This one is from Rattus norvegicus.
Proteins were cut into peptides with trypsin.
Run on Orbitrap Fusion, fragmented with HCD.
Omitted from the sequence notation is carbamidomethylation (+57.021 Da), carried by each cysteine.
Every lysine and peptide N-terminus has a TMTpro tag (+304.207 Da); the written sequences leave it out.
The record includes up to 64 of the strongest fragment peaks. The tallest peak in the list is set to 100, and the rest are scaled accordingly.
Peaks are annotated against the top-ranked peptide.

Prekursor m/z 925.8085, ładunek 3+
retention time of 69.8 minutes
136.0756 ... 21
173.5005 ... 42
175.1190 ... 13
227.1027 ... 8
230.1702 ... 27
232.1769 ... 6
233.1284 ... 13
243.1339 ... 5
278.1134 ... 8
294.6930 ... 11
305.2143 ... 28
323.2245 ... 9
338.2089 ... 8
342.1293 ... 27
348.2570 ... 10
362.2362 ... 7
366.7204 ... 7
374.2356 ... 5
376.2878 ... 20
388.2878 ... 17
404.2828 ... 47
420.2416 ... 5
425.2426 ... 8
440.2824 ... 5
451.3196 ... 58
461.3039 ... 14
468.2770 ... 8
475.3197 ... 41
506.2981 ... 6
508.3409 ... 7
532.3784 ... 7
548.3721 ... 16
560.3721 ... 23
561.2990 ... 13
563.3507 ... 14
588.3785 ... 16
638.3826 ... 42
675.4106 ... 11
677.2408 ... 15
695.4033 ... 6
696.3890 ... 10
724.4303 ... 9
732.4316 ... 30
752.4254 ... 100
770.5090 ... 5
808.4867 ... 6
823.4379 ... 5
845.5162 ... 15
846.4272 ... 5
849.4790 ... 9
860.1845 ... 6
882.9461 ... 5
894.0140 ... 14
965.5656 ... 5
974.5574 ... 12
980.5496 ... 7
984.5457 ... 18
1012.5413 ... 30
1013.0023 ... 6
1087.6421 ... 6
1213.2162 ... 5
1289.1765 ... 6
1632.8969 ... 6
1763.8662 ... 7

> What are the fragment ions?
* 451.3196 = y1
* 588.3785 = y2
* 294.6930 = y2(2+)
* 675.4106 = y3
* 338.2089 = y3(2+)
* 732.4316 = y4
* 366.7204 = y4(2+)
* 845.5162 = y5
* 974.5574 = y6
* 1087.6421 = y7
* 1763.8662 = y13
* 404.2828 = b1
* 475.3197 = b2
* 638.3826 = b3
* 752.4254 = b4
* 849.4790 = b5
* 1012.5413 = b6
* 376.2878 = a1
* 724.4303 = a4
* 984.5457 = a6
* 227.1027 = PE internal
* 243.1339 = IE internal
* 278.1134 = YN internal
* 342.1293 = PED internal
* 677.2408 = PEDYGD internal
* 136.0756 = imm. Y
* 305.2143 = whole tag

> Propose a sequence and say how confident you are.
{"VAYNPYPEDYGDIEIGSHK": "high, 99%"}

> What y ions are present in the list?
y1, y2, y3, y4, y5, y6, y7 and y13.